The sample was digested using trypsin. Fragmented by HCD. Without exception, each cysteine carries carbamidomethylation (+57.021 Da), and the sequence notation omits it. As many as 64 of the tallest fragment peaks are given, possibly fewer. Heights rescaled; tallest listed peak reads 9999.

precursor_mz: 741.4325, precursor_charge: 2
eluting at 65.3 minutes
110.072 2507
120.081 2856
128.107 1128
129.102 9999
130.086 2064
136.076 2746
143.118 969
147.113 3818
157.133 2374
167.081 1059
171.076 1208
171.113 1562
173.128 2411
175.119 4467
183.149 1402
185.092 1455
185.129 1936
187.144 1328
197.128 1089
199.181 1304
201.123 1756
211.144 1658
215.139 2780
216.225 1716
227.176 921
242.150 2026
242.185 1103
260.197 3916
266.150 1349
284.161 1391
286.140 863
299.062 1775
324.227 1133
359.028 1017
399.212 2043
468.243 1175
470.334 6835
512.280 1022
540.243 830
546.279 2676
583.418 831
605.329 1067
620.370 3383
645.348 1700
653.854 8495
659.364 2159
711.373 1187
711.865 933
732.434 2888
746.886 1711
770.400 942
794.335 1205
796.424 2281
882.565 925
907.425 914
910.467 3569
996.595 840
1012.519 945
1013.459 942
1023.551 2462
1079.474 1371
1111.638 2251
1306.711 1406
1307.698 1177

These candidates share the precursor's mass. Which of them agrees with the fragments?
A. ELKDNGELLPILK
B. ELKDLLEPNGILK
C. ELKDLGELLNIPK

A.

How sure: 99%
Fragment annotation: 129.102 is y1-H2O | 130.086 is y1-NH3 | 147.113 is y1 | 215.139 is a2 | 242.185 is y2-H2O | 260.197 is y2 | 324.227 is int(LLP) | 468.243 is b4-H2O | 470.334 is y4 | 583.418 is y5 | 620.370 is y11 2+ | 732.434 is p-H2O 2+ | 882.565 is y8 | 1111.638 is y10
Likely co-fragmented peptide: IAQNDHDLGDTSTVADPSVINHLFSHR, 4+, precursor 740.61. Ions: 175.119 is y1 | 185.129 is b2 | 399.212 is y3 | 546.279 is y4 | 659.364 is y5 | 796.424 is y6 | 907.425 is b8 | 910.467 is y7 | 1023.551 is y8 | 1079.474 is b10 | 1306.711 is y11